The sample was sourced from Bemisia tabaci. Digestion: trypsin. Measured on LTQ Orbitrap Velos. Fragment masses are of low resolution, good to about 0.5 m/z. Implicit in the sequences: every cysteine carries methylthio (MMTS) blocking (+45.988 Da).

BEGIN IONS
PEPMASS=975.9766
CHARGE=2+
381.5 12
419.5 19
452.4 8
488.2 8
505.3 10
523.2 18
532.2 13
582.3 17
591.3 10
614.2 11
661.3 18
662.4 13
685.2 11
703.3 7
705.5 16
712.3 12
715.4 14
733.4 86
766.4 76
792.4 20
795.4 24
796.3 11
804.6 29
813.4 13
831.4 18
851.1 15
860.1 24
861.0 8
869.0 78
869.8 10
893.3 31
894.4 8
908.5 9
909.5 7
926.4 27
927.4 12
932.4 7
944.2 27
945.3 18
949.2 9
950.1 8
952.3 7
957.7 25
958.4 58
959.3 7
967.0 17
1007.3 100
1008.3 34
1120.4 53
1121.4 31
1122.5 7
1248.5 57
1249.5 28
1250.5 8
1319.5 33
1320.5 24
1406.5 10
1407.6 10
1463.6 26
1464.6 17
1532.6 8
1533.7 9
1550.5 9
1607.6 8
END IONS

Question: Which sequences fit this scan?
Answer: TIEGSGSAQINTMELSGGAK
Confidence: high, 99%

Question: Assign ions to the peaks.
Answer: 1007.3 is y10 | 869.0 is y18++ | 1248.5 is y12 | 1120.4 is y11 | 1008.3 is y10 iso1 | 1319.5 is y13 | 1121.4 is y11 iso1 | 893.3 is y9 | 804.6 is y17++ | 1249.5 is y12 iso1 | 926.4 is b10-H2O | 944.2 is b10 | 1463.6 is y15 | 795.4 is y17-H2O++ | 1320.5 is y13 iso1 | 792.4 is y8 | 661.3 is y7 | 831.4 is b9 | 945.3 is b10 iso1 | 967.0 is prec-H2O++ | 1464.6 is y15 iso1 | 532.2 is y6 | 927.4 is b10-H2O iso1 | 614.2 is b7-H2O | 685.2 is b8-H2O | 1407.6 is y14 iso1 | 1406.5 is y14 | 1533.7 is y16-NH3 | 1550.5 is y16 | 488.2 is b5 | 1607.6 is y17 | 894.4 is y9 iso1 | 703.3 is b8